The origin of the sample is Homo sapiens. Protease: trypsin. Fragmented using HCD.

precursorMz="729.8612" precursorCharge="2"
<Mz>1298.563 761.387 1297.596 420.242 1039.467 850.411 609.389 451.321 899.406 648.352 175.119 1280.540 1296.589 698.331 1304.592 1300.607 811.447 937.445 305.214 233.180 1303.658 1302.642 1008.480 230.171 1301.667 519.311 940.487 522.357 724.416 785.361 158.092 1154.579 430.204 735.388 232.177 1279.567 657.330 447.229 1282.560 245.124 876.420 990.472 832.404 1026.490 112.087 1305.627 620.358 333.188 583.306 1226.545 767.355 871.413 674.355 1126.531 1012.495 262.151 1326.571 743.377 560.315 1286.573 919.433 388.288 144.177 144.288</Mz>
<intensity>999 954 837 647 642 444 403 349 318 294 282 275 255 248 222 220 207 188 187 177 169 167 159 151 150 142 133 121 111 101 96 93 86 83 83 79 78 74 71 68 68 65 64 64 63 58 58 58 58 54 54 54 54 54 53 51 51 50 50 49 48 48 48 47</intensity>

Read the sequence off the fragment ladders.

The precursor at m/z 729.8612, charge 2+, has a neutral mass of 1457.708 Da.

y series (read from the C-terminus; start 19.018, water plus a proton):
y1 175.119: +156.101 = R
y2 262.151: +87.032 = S
y3 333.188: +71.037 = A
y4 447.229: +114.041 = N
y5 560.315: +113.086 = L/I
y6 674.355: +114.040 = N
y7 761.387: +87.032 = S
y8 876.420: +115.033 = D
y9 1039.467: +163.047 = Y
From the final y ion to the full peptide (MH+): 419.25 = D with the terminal +304.21

b series | from N-terminus | start H+ (1.007):
b1 420.242: +419.235 = D with the terminal +304.21
b2 583.306: +163.064 = Y
b3 698.331: +115.025 = D
b4 785.361: +87.030 = S
b5 899.406: +114.045 = N
b6 1012.495: +113.089 = L/I
b7 1126.531: +114.036 = N
Gap between the last b ion and the whole peptide (MH+, less water): 314.17 = an open gap

The peptide in the match is [TMTpro]-DYDSNLNASR, at 1457.707 Da by calculation. The masses do not tell L from I, so that choice is not read from the ladders.

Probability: 99%
Fragment annotation: {"y1": 175.12, "y2": 262.15, "y3": 333.19, "y4": 447.23, "y5": 560.32, "y6": 674.36, "y7": 761.39, "y8": 876.42, "y9": 1039.47, "b1": 420.24, "b2": 583.31, "b3": 698.33, "b4": 785.36, "b5": 899.41, "b6": 1012.50, "b7": 1126.53, "y1-NH3": 158.09, "y2-NH3": 245.12, "y4-NH3": 430.20, "y6-NH3": 657.33, "y7-H2O": 743.38, "b4-H2O": 767.36, "a5": 871.41, "imm. R-NH3": 112.09, "cleaved tag": 305.21}